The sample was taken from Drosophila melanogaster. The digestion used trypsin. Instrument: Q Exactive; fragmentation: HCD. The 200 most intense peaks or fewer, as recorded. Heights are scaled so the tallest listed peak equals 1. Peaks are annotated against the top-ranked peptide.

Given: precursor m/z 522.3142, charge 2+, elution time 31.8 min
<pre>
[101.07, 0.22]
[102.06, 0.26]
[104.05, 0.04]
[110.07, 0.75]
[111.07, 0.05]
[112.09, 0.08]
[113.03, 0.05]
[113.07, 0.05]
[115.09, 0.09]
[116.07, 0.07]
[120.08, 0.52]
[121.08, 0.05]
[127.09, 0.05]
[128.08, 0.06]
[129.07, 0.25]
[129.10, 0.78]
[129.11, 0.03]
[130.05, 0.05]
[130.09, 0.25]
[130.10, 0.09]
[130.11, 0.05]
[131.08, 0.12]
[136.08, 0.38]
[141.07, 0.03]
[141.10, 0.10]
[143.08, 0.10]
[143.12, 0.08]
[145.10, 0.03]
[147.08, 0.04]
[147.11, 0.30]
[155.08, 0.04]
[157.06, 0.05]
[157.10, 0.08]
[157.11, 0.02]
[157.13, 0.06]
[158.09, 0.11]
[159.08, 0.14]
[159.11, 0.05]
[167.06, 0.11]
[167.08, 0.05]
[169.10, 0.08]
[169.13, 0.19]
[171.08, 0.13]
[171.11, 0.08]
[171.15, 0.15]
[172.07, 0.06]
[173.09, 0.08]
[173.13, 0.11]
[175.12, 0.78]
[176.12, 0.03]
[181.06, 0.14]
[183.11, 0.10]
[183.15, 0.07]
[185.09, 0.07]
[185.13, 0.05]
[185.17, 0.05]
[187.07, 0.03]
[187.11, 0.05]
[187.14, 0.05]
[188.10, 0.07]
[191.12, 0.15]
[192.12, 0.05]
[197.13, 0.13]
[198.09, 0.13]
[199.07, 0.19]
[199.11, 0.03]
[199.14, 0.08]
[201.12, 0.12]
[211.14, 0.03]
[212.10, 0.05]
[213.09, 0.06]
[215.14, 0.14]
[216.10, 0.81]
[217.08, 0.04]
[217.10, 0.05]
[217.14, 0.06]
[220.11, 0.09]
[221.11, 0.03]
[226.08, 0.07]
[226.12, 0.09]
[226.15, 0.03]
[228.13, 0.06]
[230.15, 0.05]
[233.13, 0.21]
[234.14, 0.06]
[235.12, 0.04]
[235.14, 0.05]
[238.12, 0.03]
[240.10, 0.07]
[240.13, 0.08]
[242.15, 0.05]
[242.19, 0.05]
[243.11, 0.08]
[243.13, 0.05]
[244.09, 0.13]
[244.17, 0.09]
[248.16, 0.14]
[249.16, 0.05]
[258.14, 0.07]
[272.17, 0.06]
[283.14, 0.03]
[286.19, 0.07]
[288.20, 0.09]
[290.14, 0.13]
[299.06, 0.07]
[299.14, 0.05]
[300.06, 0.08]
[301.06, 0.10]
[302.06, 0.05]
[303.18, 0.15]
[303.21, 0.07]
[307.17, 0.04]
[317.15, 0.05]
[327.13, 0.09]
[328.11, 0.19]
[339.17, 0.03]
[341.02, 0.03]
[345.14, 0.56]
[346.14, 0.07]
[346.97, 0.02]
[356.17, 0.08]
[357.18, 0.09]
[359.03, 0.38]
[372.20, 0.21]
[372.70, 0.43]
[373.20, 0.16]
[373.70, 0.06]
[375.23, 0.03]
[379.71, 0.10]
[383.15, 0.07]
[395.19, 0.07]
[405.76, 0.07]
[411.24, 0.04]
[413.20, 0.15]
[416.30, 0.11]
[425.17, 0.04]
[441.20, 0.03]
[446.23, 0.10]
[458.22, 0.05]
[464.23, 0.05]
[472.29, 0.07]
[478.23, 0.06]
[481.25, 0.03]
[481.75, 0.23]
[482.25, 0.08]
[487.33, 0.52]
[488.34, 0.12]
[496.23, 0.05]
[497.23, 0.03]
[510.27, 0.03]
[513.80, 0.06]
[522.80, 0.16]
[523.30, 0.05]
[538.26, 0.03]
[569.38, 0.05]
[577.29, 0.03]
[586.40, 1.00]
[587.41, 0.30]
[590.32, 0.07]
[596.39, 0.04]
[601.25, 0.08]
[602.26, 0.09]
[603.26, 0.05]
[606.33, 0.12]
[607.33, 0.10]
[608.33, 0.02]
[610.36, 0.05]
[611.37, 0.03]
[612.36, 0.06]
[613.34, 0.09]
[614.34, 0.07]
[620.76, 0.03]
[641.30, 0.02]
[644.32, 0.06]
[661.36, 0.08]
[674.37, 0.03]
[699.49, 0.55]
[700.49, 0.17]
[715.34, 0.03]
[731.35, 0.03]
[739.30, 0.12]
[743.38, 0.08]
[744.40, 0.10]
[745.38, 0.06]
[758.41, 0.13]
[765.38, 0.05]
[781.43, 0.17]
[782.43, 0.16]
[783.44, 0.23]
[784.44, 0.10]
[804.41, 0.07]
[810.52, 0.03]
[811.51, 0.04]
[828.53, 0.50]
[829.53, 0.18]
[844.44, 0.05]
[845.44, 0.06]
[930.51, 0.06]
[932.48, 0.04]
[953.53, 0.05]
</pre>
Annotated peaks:
ion	m/z
y(1)	175.12
y(2)	303.21
y(3)	416.30
y(4)	487.33
y(5)	586.40
y(6)	699.49
y(7)	828.53
b(2)	216.10
b(3)	345.14
b(4)	458.22
y(1)-H2O	157.11
y(1)-NH3	158.09
y(2)-NH3	286.19
y(5)-NH3	569.38
y(7)-H2O	810.52
y(7)-H2O^2+	405.76
b(2)-H2O	198.09
b(2)-NH3	199.07
b(3)-H2O	327.13
b(3)-NH3	328.11
b(4)-NH3	441.20
a(2)	188.10
a(3)	317.15
p-NH3^2+	513.80
int(NEI-H2O)	339.17
int(NEI)	357.18
Imm-E	102.06
Imm-R-NH3	112.09
Imm-R	129.11
y(1) isotope	176.12
b(2) isotope	217.10
b(3) isotope	346.14
y(4) isotope	488.34
y(5) isotope	587.41
y(6) isotope	700.49
y(7) isotope	829.53
Top hit: TNEIVALKR
Confidence: 0.99
Competing matches: none close
Modified residues: none; Formula: C45H82N14O14; Error: +0.3 ppm; Explained intensity: 32%; Bonds covered: 7 of 8; Source protein: Serine/threonine-protein kinase PITSLRE (Pitslre, Q9VPC0); Species: Drosophila melanogaster; Order taken from the database: T1-N2